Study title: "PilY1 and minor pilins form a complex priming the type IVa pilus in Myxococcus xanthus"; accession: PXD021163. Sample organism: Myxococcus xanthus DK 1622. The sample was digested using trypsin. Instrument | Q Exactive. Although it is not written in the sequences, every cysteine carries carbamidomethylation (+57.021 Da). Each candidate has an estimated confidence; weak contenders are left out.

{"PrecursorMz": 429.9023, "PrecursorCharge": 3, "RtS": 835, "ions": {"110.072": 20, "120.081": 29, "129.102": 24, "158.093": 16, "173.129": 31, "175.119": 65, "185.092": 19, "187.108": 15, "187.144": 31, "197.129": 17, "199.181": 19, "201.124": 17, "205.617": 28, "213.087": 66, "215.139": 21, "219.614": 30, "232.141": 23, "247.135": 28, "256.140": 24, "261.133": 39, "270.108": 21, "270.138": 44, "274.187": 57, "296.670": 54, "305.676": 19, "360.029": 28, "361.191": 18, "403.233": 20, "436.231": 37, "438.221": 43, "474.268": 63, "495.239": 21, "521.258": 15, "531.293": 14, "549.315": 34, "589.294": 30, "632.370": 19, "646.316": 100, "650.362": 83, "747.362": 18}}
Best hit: SRGHTVTLFNR (99%)
PTMs: none
Precursor error: +0.5 ppm
Explained intensity: 36%
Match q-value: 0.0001
Order not fixed by the main ion series: S1-H4, F9-N10
Fragment annotation: {"immonium H": 110.072, "immonium F": 120.081, "y1-NH3": 158.093, "y1": 175.119, "b4++": 219.614, "b5-H2O++": 261.133, "b5++": 270.138, "b7-H2O++": 361.191, "y3": 436.231, "b4": 438.221, "b5-H2O": 521.258, "y4": 549.315, "y5": 650.362}